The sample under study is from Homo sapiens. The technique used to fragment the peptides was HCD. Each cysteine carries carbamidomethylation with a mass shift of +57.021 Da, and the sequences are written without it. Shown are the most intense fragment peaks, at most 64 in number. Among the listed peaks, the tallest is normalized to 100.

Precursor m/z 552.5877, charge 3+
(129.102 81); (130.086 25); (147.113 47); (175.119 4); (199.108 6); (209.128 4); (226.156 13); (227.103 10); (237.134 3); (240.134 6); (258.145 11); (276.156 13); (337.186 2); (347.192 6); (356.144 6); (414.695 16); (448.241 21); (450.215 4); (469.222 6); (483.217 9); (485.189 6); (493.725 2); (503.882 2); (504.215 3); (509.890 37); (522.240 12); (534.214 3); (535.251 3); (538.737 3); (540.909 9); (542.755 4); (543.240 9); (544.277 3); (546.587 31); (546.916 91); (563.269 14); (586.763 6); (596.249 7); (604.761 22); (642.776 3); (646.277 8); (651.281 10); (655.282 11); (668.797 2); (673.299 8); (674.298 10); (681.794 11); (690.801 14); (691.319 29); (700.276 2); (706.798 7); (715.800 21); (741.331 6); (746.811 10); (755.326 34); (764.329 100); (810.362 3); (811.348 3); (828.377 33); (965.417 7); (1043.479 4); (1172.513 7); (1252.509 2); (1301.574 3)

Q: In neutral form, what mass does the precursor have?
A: Taking the proton mass 1.00728 off the m/z and then multiplying by 3 gives 1654.741 Da.

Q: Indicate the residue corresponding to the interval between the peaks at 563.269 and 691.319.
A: A residue mass of 128.059, that of glutamine (Q), matches the observed gap of 128.050.

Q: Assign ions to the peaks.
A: y1 +K 147.113, y2 +E 276.156, y3 +A 347.192, y4 +T 448.241, y5 +D 563.269, y6 +Q 691.319, y8^2 +AH 450.215, y9^2 +S 493.725, y10 +G 1043.479, y10^2 522.240, y11 +E 1172.513, y11^2 586.763, y12 +E 1301.574, y12^2 651.281, y13^2 +E 715.800, y14^2 +P 764.329, y14^3 509.890, b2 +KP 226.156, b8 828.377, b8^2 414.695, b9 +H 965.417, b9^2 483.217, b11^2 +QD 604.761, b12^2 +T 655.282, b13^2 +A 690.801, b14^2 +E 755.326, y1-H2O 129.102, y1-NH3 130.086, y2-H2O 258.145, y6-NH3 674.298, y12-NH3^2 642.776, y13-H2O^2 706.798, b2-NH3 209.128, b3-H2O 337.186, b5-NH3 596.249, b8-H2O 810.362, b8-NH3 811.348, b10-NH3^2 538.737, b12-H2O^2 646.277, b13-H2O^2 681.794, b14-NH3^2 746.811, parent-H2O^3 546.587, parent-NH3^3 546.916, int(PE-CO) 199.108, int(PE) 227.103, int(PEE) 356.144, int(PEEE) 485.189

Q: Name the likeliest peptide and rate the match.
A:
- KPEEEGSAHQDTAEK (prob. 0.99)